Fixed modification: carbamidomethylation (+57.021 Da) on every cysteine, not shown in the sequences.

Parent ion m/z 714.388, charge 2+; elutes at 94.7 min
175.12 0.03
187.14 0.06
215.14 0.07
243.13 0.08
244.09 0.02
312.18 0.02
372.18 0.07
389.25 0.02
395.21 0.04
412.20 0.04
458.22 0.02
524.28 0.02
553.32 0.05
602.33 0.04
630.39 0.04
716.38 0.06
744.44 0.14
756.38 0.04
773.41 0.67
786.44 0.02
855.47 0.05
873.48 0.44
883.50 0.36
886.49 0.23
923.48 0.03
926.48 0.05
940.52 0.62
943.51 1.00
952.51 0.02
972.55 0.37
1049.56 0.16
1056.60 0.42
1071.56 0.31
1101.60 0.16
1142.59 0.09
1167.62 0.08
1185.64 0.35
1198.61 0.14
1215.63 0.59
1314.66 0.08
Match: LEELGIGYQLHR
Estimated confidence: 0.99
Modified residues: none
Elemental formula: C64H102N18O19
Calculated mass: 1426.7569 Da
Intensity explained: 46%
Cleavages seen: 9 of 11
Neutral mass: 1426.761 Da
Peak labels:
175.12 0.03 y1
187.14 0.06 ?
215.14 0.07 a2
243.13 0.08 b2
244.09 0.02 ?
312.18 0.02 y2
372.18 0.07 b3
389.25 0.02 ?
395.21 0.04 ?
412.20 0.04 ?
458.22 0.02 ?
524.28 0.02 b5-H2O
553.32 0.05 y4
602.33 0.04 ?
630.39 0.04 ?
716.38 0.06 y5
744.44 0.14 ?
756.38 0.04 y6-NH3
773.41 0.67 y6
786.44 0.02 ?
855.47 0.05 ?
873.48 0.44 ?
883.50 0.36 ?
886.49 0.23 y7
923.48 0.03 ?
926.48 0.05 y8-NH3
940.52 0.62 ?
943.51 1.00 y8
952.51 0.02 ?
972.55 0.37 ?
1049.56 0.16 ?
1056.60 0.42 y9
1071.56 0.31 ?
1101.60 0.16 ?
1142.59 0.09 ?
1167.62 0.08 y10-H2O
1185.64 0.35 y10
1198.61 0.14 ?
1215.63 0.59 ?
1314.66 0.08 ?

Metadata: Species in the dataset: Homo sapiens and Toxoplasma gondii RH. Infected human fibroblasts were lysed in cell lysis buffer. Proteins were stacked on a NuPAGE gel and digested in-gel with trypsin. NanoLC-MS/MS used a 200 cm µPAC column, a 360-min gradient and a Q Exactive HF. Conditions of this sample: strain: RH AP2XII-1 mAID / AP2XI-2 mAID; material: infected human foreskin fibroblast cells; genotype: AP2XII-1 and AP2XI-2 conditional double knockdown (auxin-inducible degron); treatment: indole-3-acetic acid (AP2 depletion); time: 48 h; medium: DMEM with 10% fetal bovine serum. Protease for the digest: trypsin. Data were collected on Q Exactive HF.